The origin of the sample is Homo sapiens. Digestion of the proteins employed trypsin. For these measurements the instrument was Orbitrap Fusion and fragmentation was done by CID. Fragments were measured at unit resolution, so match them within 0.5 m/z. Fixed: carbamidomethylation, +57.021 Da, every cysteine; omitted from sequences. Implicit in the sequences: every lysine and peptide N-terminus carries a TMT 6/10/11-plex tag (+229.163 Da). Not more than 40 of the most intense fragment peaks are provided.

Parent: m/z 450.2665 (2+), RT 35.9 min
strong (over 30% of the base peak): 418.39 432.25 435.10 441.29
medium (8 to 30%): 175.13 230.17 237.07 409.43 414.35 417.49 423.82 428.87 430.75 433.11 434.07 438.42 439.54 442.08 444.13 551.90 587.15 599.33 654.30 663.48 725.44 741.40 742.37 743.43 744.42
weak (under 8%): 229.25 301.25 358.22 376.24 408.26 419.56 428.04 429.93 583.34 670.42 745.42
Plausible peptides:
1) AGPAGAAR	0.65
2) ANPAAAR	0.30
Fragment matches for the leading candidate:
ion	m/z
y1	175.13
y2-NH3	229.25
b1	301.25
b2	358.22
precursor-H2O++	441.29
b5	583.34
y7	599.33
b6	654.30
b7	725.44